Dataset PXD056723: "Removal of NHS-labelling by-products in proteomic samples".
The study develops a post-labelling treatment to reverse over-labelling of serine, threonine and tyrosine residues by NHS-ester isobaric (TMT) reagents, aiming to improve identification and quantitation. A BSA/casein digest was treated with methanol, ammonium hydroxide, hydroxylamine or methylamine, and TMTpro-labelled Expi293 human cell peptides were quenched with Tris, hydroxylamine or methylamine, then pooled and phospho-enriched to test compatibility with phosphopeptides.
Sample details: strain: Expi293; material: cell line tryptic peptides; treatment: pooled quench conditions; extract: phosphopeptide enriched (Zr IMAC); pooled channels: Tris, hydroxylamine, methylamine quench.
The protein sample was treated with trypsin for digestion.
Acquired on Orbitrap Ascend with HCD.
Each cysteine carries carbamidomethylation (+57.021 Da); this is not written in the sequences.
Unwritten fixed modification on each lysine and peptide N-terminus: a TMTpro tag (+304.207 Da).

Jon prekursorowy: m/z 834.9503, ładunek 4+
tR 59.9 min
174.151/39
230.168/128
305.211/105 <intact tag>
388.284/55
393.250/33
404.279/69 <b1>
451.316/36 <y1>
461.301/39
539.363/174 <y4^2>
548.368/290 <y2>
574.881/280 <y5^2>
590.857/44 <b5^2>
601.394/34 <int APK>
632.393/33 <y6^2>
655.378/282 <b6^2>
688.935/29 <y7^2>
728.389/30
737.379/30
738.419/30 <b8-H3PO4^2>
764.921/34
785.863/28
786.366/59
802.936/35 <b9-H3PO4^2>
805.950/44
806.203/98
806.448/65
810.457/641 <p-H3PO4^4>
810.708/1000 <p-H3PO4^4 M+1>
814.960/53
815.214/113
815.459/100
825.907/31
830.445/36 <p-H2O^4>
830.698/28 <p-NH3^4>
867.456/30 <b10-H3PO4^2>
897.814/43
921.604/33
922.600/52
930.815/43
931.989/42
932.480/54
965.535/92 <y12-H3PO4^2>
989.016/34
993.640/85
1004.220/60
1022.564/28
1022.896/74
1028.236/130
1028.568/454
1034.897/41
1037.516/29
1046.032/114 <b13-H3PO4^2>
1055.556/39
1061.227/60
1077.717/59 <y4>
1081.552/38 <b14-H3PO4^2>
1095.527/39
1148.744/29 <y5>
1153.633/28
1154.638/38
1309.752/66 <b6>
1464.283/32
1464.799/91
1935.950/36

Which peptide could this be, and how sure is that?
VTKNEEPS[Phospho]EEEIDAPKPK - very high

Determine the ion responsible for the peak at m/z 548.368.
m/z 548.368 = y2; the last 2 residues (PK), charge 1+.

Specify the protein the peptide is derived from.
Nucleolar RNA helicase 2 (DDX21, Q9NR30, Homo sapiens), residues 114 to 131.

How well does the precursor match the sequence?
The m/z calculates to 834.9575, so the error is -8.6 ppm.

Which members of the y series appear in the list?
y1, y2, y4, y5, y6 and y7.